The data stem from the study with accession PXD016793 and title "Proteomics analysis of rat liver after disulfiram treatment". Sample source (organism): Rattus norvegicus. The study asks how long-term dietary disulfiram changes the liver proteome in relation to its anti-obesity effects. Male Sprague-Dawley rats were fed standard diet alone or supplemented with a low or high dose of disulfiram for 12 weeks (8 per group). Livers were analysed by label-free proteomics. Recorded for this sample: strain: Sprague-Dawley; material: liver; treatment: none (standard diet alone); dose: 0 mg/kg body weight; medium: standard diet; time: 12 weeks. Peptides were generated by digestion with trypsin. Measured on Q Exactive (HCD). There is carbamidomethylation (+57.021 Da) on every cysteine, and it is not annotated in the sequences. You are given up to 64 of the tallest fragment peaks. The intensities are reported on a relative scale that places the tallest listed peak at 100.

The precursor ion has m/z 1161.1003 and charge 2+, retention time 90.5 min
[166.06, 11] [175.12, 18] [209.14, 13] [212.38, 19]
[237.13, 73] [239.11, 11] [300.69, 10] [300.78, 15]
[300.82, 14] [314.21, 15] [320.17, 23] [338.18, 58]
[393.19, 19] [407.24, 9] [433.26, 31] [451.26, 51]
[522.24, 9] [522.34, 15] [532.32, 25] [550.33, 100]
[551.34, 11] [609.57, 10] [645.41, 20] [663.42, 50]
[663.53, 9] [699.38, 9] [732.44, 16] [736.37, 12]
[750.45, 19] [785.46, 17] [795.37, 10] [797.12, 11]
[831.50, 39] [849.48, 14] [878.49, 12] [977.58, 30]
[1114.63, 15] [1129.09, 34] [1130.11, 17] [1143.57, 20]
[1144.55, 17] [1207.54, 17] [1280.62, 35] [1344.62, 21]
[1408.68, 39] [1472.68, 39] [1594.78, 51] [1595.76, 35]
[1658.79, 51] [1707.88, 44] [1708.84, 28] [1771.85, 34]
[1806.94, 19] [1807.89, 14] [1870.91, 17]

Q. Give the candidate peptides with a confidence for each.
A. VHTIVISVQHNEDITLEAM[+15.9949]R [strong]

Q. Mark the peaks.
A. {"175.12": "y1+", "393.19": "y3+", "522.24": "y4+", "736.37": "y6+", "1207.54": "y10+", "1344.62": "y11+", "1472.68": "y12+", "1658.79": "y14+", "1771.85": "y15+", "1870.91": "y16+", "237.13": "b2+", "338.18": "b3+", "451.26": "b4+", "550.33": "b5+", "663.42": "b6+", "750.45": "b7+", "977.58": "b9+", "1114.63": "b10+", "1143.57": "y10-CH4SO+", "1280.62": "y11-CH4SO+", "1408.68": "y12-CH4SO+", "1594.78": "y14-CH4SO+", "1806.94": "y16-CH4SO+", "320.17": "b3-H2O+", "433.26": "b4-H2O+", "532.32": "b5-H2O+", "645.41": "b6-H2O+", "732.44": "b7-H2O+", "831.50": "b8-H2O+", "209.14": "a2+", "522.34": "a5+", "239.11": "int. HT", "314.21": "int. TIV"}

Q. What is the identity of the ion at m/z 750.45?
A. m/z 750.45 is due to b7+, that is, the first 7 residues (VHTIVIS), charge 1+.

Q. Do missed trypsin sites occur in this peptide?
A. No missed cleavages.